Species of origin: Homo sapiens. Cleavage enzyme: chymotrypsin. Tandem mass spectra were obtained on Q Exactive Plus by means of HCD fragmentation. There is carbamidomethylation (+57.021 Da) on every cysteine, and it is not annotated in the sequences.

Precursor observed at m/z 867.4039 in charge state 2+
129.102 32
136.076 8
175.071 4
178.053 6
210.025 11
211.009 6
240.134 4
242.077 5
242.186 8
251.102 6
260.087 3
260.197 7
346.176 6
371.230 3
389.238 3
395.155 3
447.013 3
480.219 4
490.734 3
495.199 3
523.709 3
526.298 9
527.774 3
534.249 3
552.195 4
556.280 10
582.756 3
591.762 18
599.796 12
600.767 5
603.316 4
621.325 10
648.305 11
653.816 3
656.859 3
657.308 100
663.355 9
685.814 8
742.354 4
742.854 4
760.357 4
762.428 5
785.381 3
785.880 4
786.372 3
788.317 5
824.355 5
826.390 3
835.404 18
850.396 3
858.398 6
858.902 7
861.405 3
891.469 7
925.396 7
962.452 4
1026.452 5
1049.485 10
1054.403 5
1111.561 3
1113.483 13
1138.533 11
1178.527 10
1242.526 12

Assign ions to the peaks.
480.219 = y4, 824.355 = y7 +SEQ, 925.396 = y8 +T, 1026.452 = y9 +T, 1113.483 = y10 +S, 1242.526 = y11 +E, 685.814 = y12^2+ +K, 742.354 = y13^2+ +L, 251.102 = b2 +YS, 621.325 = b5 +LKE, 760.357 = y7-64, 861.405 = y8-64, 962.452 = y9-64, 1049.485 = y10-64, 1178.527 = y11-64, 653.816 = y12-64^2+, 346.176 = b3-18, 603.316 = b5-18, 490.734 = b9-17^2+, 835.404 = parent-64^2+, 858.398 = parent-18^2+, 371.230 = LKE internal, 136.076 = immonium Y, 742.854 = y13^2+ 13C, 858.902 = parent-18^2+ 13C

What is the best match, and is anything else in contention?
YSLKESTTSEQSARM(ox), probability 99%

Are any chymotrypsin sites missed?
After Y1 and L3; 2 in total.

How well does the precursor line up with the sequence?
From the calculated m/z, 867.4042, an error of -0.3 ppm follows.

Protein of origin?
ATP synthase F(1) complex subunit gamma, mitochondrial (ATP5F1C, P36542), residues 240 to 254.